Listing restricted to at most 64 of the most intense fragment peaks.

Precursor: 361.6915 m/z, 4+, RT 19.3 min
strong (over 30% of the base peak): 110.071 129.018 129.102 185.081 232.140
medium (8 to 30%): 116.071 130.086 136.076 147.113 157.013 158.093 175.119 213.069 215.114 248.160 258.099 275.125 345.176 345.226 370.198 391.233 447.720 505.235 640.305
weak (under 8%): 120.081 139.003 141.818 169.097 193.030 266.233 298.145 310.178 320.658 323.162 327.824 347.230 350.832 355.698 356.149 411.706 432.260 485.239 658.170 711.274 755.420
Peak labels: y1 +K at 147.113, y2 +T at 248.160, b6 at 640.305, b6^2 at 320.658, b9^2 +LSE at 485.239, y1-H2O at 129.102, y1-NH3 at 130.086, y2-NH3^2 at 116.071, y3-NH3 at 345.176, b2-NH3 at 169.097, b8-H2O^2 at 411.706, H immonium at 110.071
Assignment: KGTESHLSELNTK, fairly high, 90%
PTMs: none | Elemental formula: C60H102N18O23 | Monoisotopic mass: 1442.7365 Da | Mass error: +0.3 ppm | Matched intensity: 32% | Cleavages seen: 4 of 12 | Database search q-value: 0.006 | Protein: Golgin subfamily A member 4 (GOLGA4, Q13439) | Location: 1668-1680 | Residues the ladder does not order: K1-H6, L7-E9, L10-N11

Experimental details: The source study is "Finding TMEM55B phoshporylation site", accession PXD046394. The sample was sourced from Homo sapiens. The sample: strain: U2OS; material: cells; genotype: TMEM55B wild type-GFP expression (adenovirus); extract: GFP pull-down, gel band, chymotrypsin digest. The measurements used Orbitrap Fusion Lumos as the mass spectrometer and HCD for fragmentation.